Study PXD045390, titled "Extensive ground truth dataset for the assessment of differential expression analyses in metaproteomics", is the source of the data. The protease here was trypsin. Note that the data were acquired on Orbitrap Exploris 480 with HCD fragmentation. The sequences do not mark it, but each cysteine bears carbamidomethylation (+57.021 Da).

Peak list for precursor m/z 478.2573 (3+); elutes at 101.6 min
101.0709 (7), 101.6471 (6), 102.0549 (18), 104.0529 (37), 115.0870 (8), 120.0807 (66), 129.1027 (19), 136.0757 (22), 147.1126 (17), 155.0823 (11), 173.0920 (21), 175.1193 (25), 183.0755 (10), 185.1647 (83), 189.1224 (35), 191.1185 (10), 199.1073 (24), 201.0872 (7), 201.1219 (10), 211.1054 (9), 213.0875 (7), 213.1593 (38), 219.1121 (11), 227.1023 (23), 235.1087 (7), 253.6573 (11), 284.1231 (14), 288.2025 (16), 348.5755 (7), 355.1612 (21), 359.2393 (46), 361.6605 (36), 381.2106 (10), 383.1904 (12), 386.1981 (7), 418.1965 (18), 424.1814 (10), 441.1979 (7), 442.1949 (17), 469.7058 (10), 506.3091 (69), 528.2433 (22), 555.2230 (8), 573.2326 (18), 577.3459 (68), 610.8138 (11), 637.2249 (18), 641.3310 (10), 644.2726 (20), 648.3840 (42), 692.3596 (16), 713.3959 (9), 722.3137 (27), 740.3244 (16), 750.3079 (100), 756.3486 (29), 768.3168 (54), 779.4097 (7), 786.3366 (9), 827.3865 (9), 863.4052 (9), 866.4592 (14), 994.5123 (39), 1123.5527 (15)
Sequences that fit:
#1 LVPEGAAM[+15.9949]AAFALR - favoured
#2 LVPEGASMAAFALR - outside chance
The fragments do not clearly separate these candidates.
Observed mass: 1431.750 Da
Explained peaks for the first candidate:
101.0709 7 none
101.6471 6 none
102.0549 18 immonium E
104.0529 37 immonium M
115.0870 8 none
120.0807 66 immonium F
129.1027 19 none
136.0757 22 none
147.1126 17 none
155.0823 11 none
173.0920 21 none
175.1193 25 y1
183.0755 10 none
185.1647 83 a2
189.1224 35 none
191.1185 10 internal AF-CO
199.1073 24 internal PE-CO
201.0872 7 none
201.1219 10 none
211.1054 9 none
213.0875 7 none
213.1593 38 b2
219.1121 11 internal AF
227.1023 23 internal PE
235.1087 7 none
253.6573 11 y4++
284.1231 14 internal PEG
288.2025 16 y2
348.5755 7 none
355.1612 21 internal PEGA
359.2393 46 y3
361.6605 36 none
381.2106 10 none
383.1904 12 internal VPEG
386.1981 7 none
418.1965 18 none
424.1814 10 none
441.1979 7 none
442.1949 17 none
469.7058 10 none
506.3091 69 y4
528.2433 22 none
555.2230 8 none
573.2326 18 internal PEGAAM[+15.9949]
577.3459 68 y5
610.8138 11 y12++
637.2249 18 none
641.3310 10 none
644.2726 20 none
648.3840 42 y6
692.3596 16 none
713.3959 9 none
722.3137 27 none
740.3244 16 none
750.3079 100 none
756.3486 29 none
768.3168 54 none
779.4097 7 none
786.3366 9 none
827.3865 9 none
863.4052 9 none
866.4592 14 y8
994.5123 39 y10
1123.5527 15 y11